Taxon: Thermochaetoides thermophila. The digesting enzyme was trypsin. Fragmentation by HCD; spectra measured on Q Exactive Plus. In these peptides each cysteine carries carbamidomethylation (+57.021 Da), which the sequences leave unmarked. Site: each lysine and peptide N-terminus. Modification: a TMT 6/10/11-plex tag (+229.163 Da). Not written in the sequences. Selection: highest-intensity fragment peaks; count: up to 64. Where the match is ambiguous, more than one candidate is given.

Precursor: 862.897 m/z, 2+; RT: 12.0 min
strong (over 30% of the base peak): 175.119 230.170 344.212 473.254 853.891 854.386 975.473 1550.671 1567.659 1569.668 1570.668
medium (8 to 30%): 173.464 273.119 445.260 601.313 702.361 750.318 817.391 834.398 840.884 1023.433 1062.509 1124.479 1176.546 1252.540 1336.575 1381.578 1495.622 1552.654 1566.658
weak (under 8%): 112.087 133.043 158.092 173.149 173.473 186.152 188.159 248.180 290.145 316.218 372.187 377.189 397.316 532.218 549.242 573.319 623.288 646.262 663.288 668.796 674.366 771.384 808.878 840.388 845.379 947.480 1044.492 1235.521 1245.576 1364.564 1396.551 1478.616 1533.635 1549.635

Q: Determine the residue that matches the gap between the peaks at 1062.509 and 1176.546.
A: The separation is 114.037, consistent with asparagine (N) at residue mass 114.043.

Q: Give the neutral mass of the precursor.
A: Taking the proton mass 1.00728 off the m/z and then multiplying by 2 gives 1723.779 Da.

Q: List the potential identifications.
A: NEQTCLSNCVDR (0.99)

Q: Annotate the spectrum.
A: 112.087 (immonium R-NH3), 133.043 (immonium C(cam)), 158.092 (y(1)-NH3), 175.119 (y(1)), 230.170 (intact tag), 273.119 (y(2)-NH3), 290.145 (y(2)), 316.218 (a(1)), 344.212 (b(1)), 372.187 (y(3)-NH3), 445.260 (a(2)), 473.254 (b(2)), 532.218 (y(4)-NH3), 549.242 (y(4)), 573.319 (a(3)), 601.313 (b(3)), 646.262 (y(5)-NH3), 663.288 (y(5)), 674.366 (a(4)), 702.361 (b(4)), 750.318 (y(6)), 853.891 (precursor-H2O++), 854.386 (precursor-NH3++), 947.480 (a(6)), 975.473 (b(6)), 1023.433 (y(8)), 1044.492 (b(7)-H2O), 1062.509 (b(7)), 1124.479 (y(9)), 1176.546 (b(8)), 1235.521 (y(10)-NH3), 1252.540 (y(10)), 1336.575 (b(9)), 1364.564 (y(11)-NH3), 1381.578 (y(11)), 1533.635 (b(11)-NH3), 1550.671 (b(11))

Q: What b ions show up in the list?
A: b1, b2, b3, b4, b6, b7, b8, b9 and b11.